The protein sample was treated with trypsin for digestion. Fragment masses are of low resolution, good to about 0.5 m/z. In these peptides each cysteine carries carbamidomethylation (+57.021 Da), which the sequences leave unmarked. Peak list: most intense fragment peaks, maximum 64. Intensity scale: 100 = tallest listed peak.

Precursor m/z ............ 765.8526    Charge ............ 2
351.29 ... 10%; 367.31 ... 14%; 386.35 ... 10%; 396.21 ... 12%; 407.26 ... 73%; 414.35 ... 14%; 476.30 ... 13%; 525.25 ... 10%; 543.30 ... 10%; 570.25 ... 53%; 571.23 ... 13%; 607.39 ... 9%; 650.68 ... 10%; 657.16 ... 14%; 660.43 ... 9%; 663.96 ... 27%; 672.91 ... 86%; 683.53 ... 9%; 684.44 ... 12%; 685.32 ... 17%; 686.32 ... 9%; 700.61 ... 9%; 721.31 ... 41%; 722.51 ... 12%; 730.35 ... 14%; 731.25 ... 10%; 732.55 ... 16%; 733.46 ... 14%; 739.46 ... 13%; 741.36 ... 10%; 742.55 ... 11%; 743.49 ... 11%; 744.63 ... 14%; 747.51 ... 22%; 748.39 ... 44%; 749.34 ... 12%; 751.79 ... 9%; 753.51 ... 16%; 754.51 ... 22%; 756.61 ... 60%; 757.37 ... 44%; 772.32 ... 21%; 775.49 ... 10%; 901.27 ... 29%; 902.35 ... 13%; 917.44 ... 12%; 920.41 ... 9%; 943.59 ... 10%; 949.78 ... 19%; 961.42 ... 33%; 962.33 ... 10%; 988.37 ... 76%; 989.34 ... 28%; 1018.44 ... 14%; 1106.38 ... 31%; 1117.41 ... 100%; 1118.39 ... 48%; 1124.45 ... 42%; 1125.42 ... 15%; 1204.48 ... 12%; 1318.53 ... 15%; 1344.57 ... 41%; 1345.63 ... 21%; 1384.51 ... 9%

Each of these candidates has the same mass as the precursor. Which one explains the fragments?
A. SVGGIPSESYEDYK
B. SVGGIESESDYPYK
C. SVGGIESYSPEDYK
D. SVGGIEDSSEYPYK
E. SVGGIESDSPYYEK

B, sequence SVGGIESESDYPYK.

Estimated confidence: confident, 99%
Matched peaks: 396.21 b5-H2O; 407.26 y3; 414.35 b5; 525.25 b6-H2O; 543.30 b6; 570.25 y4; 571.23 y4+i; 672.91 y12^2; 685.32 y5; 686.32 y5+i; 741.36 b8-H2O; 756.61 prec-H2O^2; 772.32 y6; 901.27 y7; 902.35 y7+i; 961.42 b10; 962.33 b10+i; 988.37 y8; 989.34 y8+i; 1106.38 b11-H2O; 1117.41 y9; 1118.39 y9+i; 1124.45 b11; 1125.42 b11+i; 1344.57 y12; 1345.63 y12+i; 1384.51 b13